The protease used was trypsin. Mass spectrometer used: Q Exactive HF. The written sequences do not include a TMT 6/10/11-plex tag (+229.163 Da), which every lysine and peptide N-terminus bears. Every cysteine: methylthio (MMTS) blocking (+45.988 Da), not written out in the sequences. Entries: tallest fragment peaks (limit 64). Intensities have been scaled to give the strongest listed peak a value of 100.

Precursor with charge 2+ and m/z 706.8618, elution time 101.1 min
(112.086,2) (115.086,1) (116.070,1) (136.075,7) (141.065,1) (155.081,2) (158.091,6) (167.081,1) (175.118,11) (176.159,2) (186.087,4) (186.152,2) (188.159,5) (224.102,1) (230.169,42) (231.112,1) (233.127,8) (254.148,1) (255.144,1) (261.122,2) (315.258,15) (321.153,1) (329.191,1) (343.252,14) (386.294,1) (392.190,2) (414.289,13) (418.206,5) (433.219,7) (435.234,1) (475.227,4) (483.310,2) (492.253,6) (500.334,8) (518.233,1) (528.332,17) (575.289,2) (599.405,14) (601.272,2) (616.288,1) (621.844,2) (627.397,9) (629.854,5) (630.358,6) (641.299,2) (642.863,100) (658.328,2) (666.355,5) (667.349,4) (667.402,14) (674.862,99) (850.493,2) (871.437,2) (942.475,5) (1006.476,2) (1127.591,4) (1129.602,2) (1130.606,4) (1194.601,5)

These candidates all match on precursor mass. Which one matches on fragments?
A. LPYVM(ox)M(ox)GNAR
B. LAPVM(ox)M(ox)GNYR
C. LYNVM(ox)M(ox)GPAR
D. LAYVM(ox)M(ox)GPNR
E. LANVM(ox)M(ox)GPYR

Select E (LANVM(ox)M(ox)GPYR).

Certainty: 99%
Fragment annotation:
imm(R-NH3): 112.086
imm(Y): 136.075
y1-NH3+: 158.091
y1+: 175.118
cleaved tag: 230.169
a1+: 315.258
y2-NH3+: 321.153
b1+: 343.252
a2+: 386.294
b2+: 414.289
y3-NH3+: 418.206
y3+: 435.234
y4-NH3+: 475.227
y4+: 492.253
a3+: 500.334
b3+: 528.332
y5-CH4SO+: 575.289
a4+: 599.405
b4+: 627.397
precursor-CH4SO++: 674.862
y9-CH4SO+: 1006.476